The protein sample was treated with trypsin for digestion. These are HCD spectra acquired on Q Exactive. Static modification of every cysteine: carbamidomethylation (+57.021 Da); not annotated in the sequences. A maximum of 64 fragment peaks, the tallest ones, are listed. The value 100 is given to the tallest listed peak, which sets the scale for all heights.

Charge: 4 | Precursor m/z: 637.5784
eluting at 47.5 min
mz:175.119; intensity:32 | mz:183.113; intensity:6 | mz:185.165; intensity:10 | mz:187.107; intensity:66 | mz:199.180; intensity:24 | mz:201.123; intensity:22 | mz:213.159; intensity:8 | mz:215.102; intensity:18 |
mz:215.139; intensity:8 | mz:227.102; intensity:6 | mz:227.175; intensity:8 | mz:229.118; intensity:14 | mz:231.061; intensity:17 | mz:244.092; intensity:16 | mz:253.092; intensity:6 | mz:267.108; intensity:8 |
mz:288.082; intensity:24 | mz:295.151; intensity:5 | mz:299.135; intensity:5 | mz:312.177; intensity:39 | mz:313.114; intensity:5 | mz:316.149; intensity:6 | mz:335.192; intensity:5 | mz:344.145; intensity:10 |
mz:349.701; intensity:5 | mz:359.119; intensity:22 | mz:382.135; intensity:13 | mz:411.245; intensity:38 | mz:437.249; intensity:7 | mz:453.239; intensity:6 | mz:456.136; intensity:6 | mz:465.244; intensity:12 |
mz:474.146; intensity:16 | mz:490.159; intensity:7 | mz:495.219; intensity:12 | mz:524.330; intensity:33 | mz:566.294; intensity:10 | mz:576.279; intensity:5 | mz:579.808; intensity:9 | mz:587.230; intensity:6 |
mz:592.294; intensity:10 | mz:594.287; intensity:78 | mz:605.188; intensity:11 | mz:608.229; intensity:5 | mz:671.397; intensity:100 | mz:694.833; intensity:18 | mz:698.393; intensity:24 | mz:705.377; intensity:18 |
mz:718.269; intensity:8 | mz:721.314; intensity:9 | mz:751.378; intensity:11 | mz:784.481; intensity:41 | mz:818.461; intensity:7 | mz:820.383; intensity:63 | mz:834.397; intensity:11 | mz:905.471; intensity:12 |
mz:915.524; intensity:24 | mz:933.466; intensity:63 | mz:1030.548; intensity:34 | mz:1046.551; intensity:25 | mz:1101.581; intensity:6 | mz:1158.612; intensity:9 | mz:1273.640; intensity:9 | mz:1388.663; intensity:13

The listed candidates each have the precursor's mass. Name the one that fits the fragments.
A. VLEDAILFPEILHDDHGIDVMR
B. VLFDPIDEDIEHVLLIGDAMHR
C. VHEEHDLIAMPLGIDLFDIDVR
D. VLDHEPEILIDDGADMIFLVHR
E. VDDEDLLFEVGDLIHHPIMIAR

Answer: D
Count of matched b and y ions: 2 for A, 3 for B, 2 for C, 21 for D and 2 for E.

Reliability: 0.99
Peaks accounted for: 175.119 [y1], 185.165 [a2], 199.180 [int(IL-CO)], 201.123 [int(LD-CO)], 213.159 [b2], 227.102 [int(EP)], 227.175 [int(IL)], 229.118 [int(LD)], 231.061 [int(DD)], 244.092 [int(DGA)], 253.092 [int(DH)], 267.108 [int(HE)], 288.082 [int(DDG)], 295.151 [y2-NH3], 312.177 [y2], 344.145 [int(IDD)], 359.119 [int(DDGA)], 382.135 [int(DHE)], 411.245 [y3], 437.249 [a4], 465.244 [b4], 495.219 [int(LDHE)], 524.330 [y4], 566.294 [a5], 576.279 [b5-H2O], 579.808 [y10^2], 594.287 [b5], 671.397 [y5], 694.833 [y12^2], 751.378 [y13^2], 784.481 [y6], 820.383 [b7], 905.471 [a8], 915.524 [y7], 933.466 [b8], 1030.548 [y8], 1046.551 [b9], 1101.581 [y9], 1158.612 [y10], 1273.640 [y11], 1388.663 [y12]